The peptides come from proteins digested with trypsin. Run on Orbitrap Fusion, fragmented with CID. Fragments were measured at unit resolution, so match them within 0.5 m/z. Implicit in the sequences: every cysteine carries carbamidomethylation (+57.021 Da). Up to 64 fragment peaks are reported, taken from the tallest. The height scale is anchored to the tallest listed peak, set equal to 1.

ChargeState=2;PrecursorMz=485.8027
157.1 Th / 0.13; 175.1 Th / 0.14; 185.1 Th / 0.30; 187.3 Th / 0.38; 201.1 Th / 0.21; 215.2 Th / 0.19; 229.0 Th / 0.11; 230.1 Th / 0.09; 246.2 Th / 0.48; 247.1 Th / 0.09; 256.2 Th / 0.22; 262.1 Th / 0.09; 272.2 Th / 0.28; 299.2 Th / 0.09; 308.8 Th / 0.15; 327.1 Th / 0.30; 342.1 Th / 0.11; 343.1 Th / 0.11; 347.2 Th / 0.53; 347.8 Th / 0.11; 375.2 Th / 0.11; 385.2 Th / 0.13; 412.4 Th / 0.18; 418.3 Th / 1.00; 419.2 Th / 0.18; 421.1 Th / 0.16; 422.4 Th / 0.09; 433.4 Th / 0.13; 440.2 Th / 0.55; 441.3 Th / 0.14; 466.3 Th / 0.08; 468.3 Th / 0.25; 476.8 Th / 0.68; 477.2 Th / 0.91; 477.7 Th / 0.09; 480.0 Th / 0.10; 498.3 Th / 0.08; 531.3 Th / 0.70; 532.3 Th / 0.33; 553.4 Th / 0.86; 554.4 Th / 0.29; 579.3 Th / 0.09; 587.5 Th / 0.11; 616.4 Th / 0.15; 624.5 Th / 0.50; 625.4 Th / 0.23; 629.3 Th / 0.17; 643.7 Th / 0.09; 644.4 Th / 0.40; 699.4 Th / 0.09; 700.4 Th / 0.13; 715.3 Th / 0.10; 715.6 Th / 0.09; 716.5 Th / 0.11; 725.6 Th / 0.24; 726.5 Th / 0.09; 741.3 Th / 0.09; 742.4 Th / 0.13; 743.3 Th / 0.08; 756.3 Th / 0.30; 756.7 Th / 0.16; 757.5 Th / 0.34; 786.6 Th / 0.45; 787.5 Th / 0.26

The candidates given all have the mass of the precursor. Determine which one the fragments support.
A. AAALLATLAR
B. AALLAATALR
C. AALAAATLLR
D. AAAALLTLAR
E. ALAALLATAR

Selected: E, ALAALLATAR. b and y ions matched: 8 for A, 5 for B, 5 for C, 4 for D and 15 for E.

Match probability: 99%
Explained peaks: 175.1 = y1 +R; 246.2 = y2 +A; 347.2 = y3 +T; 418.3 = y4 +A; 531.3 = y5 +L; 644.4 = y6 +L; 715.6 = y7 +A; 786.6 = y8 +A; 185.1 = b2 +AL; 256.2 = b3 +A; 327.1 = b4 +A; 440.2 = b5 +L; 553.4 = b6 +L; 624.5 = b7 +A; 725.6 = b8 +T; 299.2 = a4; 157.1 = a2 or y1-H2O; 477.2 = p-H2O(2+); 419.2 = y4 M+1; 441.3 = b5 M+1; 532.3 = y5 M+1; 554.4 = b6 M+1; 625.4 = b7 M+1; 726.5 = b8 M+1; 787.5 = y8 M+1